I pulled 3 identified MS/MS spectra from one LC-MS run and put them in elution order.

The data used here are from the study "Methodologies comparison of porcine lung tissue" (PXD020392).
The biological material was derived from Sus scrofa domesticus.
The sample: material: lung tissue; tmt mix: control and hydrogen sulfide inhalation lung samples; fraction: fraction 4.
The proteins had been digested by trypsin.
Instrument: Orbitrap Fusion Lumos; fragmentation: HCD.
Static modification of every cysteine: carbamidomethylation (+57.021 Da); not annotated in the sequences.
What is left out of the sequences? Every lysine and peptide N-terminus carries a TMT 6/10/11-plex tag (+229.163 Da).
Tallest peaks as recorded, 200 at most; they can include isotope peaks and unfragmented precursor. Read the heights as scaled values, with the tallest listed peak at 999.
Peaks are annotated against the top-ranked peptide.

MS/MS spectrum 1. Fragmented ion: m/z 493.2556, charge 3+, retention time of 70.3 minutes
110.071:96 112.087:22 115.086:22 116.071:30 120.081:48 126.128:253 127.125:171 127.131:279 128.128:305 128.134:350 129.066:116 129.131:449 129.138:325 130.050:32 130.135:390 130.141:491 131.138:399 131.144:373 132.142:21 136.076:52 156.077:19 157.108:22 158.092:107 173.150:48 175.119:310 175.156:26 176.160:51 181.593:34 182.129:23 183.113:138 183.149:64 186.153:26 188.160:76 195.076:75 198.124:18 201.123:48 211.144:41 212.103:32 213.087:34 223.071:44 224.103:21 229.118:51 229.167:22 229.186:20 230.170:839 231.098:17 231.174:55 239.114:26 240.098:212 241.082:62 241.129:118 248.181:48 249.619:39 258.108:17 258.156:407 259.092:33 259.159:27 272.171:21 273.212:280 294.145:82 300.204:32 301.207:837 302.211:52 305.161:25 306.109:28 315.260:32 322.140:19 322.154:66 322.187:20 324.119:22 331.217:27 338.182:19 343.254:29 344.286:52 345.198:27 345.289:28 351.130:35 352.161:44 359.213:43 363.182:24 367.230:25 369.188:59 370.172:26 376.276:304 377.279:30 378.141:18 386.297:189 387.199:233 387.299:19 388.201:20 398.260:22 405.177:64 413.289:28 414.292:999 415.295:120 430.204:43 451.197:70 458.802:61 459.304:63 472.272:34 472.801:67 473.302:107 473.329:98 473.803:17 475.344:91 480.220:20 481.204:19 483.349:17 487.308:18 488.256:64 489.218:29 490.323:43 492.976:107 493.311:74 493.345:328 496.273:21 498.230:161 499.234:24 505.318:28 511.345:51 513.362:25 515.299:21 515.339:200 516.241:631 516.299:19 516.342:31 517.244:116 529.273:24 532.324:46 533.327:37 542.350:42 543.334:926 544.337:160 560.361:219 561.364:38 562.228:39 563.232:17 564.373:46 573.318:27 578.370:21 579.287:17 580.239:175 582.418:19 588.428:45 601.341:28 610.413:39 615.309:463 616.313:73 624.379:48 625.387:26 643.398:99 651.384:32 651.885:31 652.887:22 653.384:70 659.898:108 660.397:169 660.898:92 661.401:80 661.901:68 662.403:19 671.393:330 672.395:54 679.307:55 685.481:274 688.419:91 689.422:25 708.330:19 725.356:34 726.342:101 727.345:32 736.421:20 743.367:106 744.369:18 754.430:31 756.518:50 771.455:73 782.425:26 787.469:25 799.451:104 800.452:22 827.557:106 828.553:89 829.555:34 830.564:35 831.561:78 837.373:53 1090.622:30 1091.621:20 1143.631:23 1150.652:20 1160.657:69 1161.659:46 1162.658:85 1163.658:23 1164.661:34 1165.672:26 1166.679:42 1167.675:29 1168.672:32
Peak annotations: {"112.087": "R-NH3 immonium", "126.128": "tag reporter", "127.125": "tag reporter", "127.131": "tag reporter", "128.128": "tag reporter", "128.134": "tag reporter", "129.131": "tag reporter", "129.138": "tag reporter", "130.135": "tag reporter", "130.141": "tag reporter", "131.138": "tag reporter", "131.144": "tag reporter", "132.142": "tag reporter M+1", "157.108": "y1-H2O", "158.092": "y1-NH3", "175.119": "y1", "230.170": "cleaved tag", "231.174": "cleaved tag M+1", "258.156": "y2-CH4SO", "259.159": "y2-CH4SO M+1", "273.212": "a1", "301.207": "b1", "302.211": "b1 M+1", "322.154": "y2", "386.297": "a2", "387.199": "y3-CH4SO", "387.299": "a2 M+1", "388.201": "y3-CH4SO M+1", "414.292": "b2", "415.295": "b2 M+1", "451.197": "y3", "515.339": "a3", "516.241": "y4-CH4SO", "516.342": "a3 M+1", "517.244": "y4-CH4SO M+1", "543.334": "b3", "544.337": "b3 M+1", "562.228": "y4-H2O", "563.232": "y4-H2O M+1", "580.239": "y4", "615.309": "y5-CH4SO", "616.313": "y5-CH4SO M+1", "643.398": "a4", "653.384": "b4-H2O", "671.393": "b4", "672.395": "b4 M+1", "679.307": "y5", "743.367": "y6-CH4SO", "744.369": "y6-CH4SO M+1", "771.455": "a5", "782.425": "b5-NH3", "799.451": "b5", "800.452": "b5 M+1"}
Candidate peptides:
1. ALEQQVEEM(ox)R, 99%
Measured neutral mass: 1476.745 Da

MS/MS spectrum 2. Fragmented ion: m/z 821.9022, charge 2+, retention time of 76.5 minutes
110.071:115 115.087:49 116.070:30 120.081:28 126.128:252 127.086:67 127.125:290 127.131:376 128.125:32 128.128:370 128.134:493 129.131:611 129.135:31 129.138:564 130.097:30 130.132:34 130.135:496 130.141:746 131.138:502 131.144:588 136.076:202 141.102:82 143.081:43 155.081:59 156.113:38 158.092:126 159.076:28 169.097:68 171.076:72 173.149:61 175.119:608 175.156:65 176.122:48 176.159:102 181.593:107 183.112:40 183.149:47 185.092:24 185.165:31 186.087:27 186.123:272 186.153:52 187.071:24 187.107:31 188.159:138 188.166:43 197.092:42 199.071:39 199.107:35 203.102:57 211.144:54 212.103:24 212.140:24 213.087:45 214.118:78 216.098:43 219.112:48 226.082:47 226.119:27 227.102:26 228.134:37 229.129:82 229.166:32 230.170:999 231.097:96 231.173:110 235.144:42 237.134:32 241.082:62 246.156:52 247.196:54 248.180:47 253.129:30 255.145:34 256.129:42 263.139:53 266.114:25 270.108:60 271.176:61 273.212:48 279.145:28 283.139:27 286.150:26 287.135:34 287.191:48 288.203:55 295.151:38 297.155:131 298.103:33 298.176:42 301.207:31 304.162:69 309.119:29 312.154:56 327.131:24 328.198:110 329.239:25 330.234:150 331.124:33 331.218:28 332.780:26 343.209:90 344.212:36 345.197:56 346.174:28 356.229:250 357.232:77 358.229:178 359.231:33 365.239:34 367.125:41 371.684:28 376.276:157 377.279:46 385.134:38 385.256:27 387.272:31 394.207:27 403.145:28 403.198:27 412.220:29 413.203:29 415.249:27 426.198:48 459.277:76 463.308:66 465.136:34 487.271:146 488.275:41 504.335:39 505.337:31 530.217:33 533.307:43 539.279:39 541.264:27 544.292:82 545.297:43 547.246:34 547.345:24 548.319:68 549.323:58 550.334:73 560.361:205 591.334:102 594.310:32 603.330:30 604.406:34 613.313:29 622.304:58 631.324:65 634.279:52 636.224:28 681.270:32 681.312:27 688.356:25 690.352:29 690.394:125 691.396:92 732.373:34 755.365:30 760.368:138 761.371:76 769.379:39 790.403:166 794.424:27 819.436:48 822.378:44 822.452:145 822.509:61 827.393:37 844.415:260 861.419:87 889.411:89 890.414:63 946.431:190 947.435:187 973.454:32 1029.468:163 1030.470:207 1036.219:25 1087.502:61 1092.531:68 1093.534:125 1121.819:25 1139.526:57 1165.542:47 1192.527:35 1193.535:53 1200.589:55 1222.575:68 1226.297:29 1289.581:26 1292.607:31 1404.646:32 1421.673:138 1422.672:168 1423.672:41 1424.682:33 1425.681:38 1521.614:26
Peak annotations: {"126.128": "tag reporter", "127.125": "tag reporter", "127.131": "tag reporter", "128.125": "tag reporter", "128.128": "tag reporter", "128.134": "tag reporter", "129.131": "tag reporter", "129.135": "tag reporter", "129.138": "tag reporter", "130.132": "tag reporter", "130.135": "tag reporter", "130.141": "tag reporter", "131.138": "tag reporter", "131.144": "tag reporter", "136.076": "Y immonium", "158.092": "y1-NH3", "175.119": "y1", "176.122": "y1 M+1", "230.170": "cleaved tag", "231.173": "cleaved tag M+1", "271.176": "y2-NH3", "288.203": "y2", "330.234": "a1", "358.229": "b1", "359.231": "b1 M+1", "387.272": "y3", "403.145": "internal-EGSE", "459.277": "a2", "487.271": "b2", "488.275": "b2 M+1", "533.307": "y4-NH3", "544.292": "b3", "545.297": "b3 M+1", "550.334": "y4", "603.330": "a4", "613.313": "b4-H2O", "631.324": "b4", "634.279": "y11-H2O^2+", "690.394": "y6-CH4SO", "691.396": "y6-CH4SO M+1", "732.373": "a5", "760.368": "b5", "761.371": "b5 M+1", "819.436": "y7-CH4SO", "861.419": "a6", "889.411": "b6", "890.414": "b6 M+1", "946.431": "b7", "947.435": "b7 M+1", "1029.468": "b8-CH4SO", "1030.470": "b8-CH4SO M+1", "1092.531": "y10-CH4SO", "1192.527": "b9-CH4SO"}
Candidate peptides:
1. QEGSEEGM(ox)YVLR, 99%
Measured neutral mass: 1641.790 Da

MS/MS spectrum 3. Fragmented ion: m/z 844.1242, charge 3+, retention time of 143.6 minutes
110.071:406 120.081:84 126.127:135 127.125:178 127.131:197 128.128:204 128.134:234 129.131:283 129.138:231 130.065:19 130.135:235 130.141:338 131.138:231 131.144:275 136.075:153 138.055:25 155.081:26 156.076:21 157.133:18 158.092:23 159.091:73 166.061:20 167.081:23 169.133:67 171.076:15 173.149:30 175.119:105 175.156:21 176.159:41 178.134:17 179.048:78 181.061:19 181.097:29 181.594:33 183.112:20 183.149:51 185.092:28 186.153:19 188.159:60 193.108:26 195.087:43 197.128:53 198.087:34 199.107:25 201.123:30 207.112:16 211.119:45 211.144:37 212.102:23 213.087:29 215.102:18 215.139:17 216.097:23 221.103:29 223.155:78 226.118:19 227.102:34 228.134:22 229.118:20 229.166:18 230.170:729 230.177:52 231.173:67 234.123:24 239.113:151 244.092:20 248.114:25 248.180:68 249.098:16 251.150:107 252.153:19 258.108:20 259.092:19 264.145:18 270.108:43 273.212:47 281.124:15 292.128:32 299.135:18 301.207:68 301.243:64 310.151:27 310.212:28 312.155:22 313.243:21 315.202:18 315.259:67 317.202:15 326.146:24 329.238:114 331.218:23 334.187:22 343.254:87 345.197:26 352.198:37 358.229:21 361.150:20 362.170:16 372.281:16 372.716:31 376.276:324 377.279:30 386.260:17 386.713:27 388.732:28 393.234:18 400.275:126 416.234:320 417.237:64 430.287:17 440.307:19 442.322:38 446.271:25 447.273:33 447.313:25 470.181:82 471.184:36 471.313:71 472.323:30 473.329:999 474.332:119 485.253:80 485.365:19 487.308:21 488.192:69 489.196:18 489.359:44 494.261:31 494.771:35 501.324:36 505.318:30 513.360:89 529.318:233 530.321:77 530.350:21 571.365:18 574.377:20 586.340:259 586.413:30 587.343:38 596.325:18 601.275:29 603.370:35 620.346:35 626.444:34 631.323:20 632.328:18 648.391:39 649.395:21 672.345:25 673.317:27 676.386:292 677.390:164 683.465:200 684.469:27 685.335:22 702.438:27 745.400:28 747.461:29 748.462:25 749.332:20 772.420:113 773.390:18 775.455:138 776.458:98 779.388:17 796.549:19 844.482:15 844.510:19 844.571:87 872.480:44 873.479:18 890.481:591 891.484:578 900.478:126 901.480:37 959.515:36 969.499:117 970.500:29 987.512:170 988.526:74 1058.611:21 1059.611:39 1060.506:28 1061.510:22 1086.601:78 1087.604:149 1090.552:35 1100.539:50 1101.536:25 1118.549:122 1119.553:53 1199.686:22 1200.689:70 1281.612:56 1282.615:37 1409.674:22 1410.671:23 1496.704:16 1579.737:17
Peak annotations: {"110.071": "H immonium", "126.127": "tag reporter", "127.125": "tag reporter", "127.131": "tag reporter", "128.128": "tag reporter", "128.134": "tag reporter", "129.131": "tag reporter", "129.138": "tag reporter", "130.135": "tag reporter", "130.141": "tag reporter", "131.138": "tag reporter", "131.144": "tag reporter", "136.075": "Y immonium", "159.091": "W immonium", "230.170": "cleaved tag", "231.173": "cleaved tag M+1", "315.259": "a1", "326.146": "internal-STH", "334.187": "internal-THI-H2O", "343.254": "b1", "352.198": "internal-THI", "376.276": "y1", "377.279": "y1 M+1", "471.313": "b2", "473.329": "y2", "474.332": "y2 M+1", "586.340": "b3", "586.413": "y3", "587.343": "b3 M+1", "683.465": "y4", "684.469": "y4 M+1", "772.420": "b4", "796.549": "y5", "872.480": "a5", "873.479": "a5 M+1", "900.478": "b5", "901.480": "b5 M+1", "959.515": "a6", "969.499": "b6-H2O", "970.500": "b6-H2O M+1", "987.512": "b6", "1090.552": "a7", "1100.539": "b7-H2O", "1101.536": "b7-H2O M+1", "1118.549": "b7", "1119.553": "b7 M+1", "1281.612": "b8", "1282.615": "b8 M+1", "1409.674": "b9", "1410.671": "b9 M+1", "1496.704": "b10", "1579.737": "b11-H2O"}
Candidate peptides:
1. IQDWQSMYQSTHIPIPK, 99%
Measured neutral mass: 2529.351 Da